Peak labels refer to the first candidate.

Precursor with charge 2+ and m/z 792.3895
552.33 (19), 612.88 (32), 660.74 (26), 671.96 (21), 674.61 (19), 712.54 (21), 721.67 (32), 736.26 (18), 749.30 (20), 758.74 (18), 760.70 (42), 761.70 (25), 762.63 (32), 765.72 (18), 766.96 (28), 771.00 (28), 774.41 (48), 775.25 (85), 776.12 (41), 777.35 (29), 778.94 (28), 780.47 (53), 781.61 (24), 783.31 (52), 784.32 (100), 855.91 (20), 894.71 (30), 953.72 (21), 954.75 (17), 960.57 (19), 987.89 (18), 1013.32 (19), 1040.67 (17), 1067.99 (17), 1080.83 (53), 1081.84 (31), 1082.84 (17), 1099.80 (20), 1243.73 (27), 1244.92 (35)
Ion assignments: y4 (552.33), y6 +VE (780.47), y7 +N (894.71), y9 +GE (1080.83), y10 +Y (1243.73), y12(2+) +NL (736.26), precursor-H2O(2+) (783.31), y6+i (781.61), y9+i (1081.84)
Peptide call: LNLYGENVEVDYR
Reliability: secure
Formula: C70H106N18O24
Theoretical neutral mass: 1582.7627 Da
Cleavages seen: 6 of 12
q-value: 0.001
Measured neutral mass: 1582.764 Da

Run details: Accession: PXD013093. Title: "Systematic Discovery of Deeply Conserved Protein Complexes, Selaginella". organism=Selaginella moellendorffii. Sample details: run type: fraction series; material: green tissue; extract: native protein extract, size exclusion chromatography; fraction: SEC fraction 03. The protease used was trypsin. Analysis was carried out on Orbitrap Fusion Lumos. Fragment masses are of low resolution, good to about 0.5 m/z.